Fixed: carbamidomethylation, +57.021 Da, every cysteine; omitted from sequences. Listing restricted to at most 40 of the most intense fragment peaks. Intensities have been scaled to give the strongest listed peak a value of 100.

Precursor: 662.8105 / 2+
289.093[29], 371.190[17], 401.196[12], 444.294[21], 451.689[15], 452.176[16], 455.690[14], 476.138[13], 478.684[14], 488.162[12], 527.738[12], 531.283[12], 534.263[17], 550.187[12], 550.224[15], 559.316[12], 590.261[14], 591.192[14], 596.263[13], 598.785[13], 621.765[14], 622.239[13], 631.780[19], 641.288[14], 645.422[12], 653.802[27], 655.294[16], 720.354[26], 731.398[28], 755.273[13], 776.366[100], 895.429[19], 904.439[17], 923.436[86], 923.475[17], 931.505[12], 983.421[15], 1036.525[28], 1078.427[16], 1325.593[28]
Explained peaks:
444.294: y4
559.316: y5
776.366: y7
923.436: y8
1036.525: y9
289.093: b2
653.802: precursor-H2O++
Possible peptides:
#1 CQLFGCDGVLR, very high, 99%
PTMs: only the fixed ones | Calculated mass: 1323.6064 Da | Mass error: +0.1 ppm | Intensity explained: 37% | Bonds covered: 5 of 10 | Protein match: ADAM metallopeptidase with thrombospondin type 1 motif, 13 (adamts13, A0A8D0CML3) | Position in protein: 505-515 | Measured neutral mass: 1323.606 Da

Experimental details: Enzyme: trypsin. Tandem mass spectra were obtained on timsTOF Pro.